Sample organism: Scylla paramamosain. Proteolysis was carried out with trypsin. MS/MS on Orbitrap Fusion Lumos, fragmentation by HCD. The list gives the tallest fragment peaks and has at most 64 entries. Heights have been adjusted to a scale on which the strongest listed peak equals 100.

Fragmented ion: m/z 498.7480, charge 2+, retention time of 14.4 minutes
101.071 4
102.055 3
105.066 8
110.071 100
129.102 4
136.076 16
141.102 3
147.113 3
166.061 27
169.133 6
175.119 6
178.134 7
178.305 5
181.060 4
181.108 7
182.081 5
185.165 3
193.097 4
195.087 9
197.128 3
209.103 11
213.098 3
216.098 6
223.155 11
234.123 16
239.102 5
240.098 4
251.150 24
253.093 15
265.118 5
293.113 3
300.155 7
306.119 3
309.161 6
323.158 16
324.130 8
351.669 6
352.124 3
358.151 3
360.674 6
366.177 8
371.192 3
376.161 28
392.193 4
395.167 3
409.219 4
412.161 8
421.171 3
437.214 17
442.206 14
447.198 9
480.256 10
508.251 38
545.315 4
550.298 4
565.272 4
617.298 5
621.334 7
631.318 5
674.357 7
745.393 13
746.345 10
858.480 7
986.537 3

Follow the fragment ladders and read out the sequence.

Precursor record: m/z 498.7480 | charge 2+ | neutral mass 995.481 Da.

y series from the C-terminal end, starting value H2O + H+ (19.018):
y1 182.081: +163.063 = Y
y2 239.102: +57.021 = G
y3 376.161: +137.059 = H
y4 447.198: +71.037 = A
y6 631.318: +184.120 = possibly A + L/I (order not shown)
y7 746.345: +115.027 = D
Remaining mass between the last y ion and MH+: 250.14 = possibly H + L/I (order not shown)

From a start of one proton (1.007), the b ions read from the N-terminal end:
b2 251.150: +250.143 = possibly H + L/I (order not shown)
b3 366.177: +115.027 = D
b4 437.214: +71.037 = A
b5 550.298: +113.084 = L/I
b6 621.334: +71.036 = A
From the final b ion to the whole peptide (MH+ minus water): 357.14 = an unread stretch

Together the steps give <250.143>DALAHGY, with each open stretch written as its mass. I and L are not distinguished.

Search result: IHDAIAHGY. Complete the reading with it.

250.143 Da is IH, whose residues add up to 250.143.
Peptide mass: 995.482 Da (calculated).

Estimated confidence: 99%
Fragment annotation:
- 110.071: imm(H)
- 376.161: y3
- 251.150: b2
- 437.214: b4
- 136.076: imm(Y)
- 253.093: int(HD)
- 442.206: y8^2
- 223.155: a2
- 209.103: int(AH)
- 746.345: y7
- 447.198: y4
- 195.087: int(HG)
- 366.177: b3
- 324.130: int(HDA)
- 300.155: int(DAI)
- 181.108: int(AH-CO)
- 621.334: b6
- 631.318: y6
- 182.081: y1
- 239.102: y2
- 550.298: b5
- 409.219: a4
- 371.192: int(DAIA)
- 358.151: y3-H2O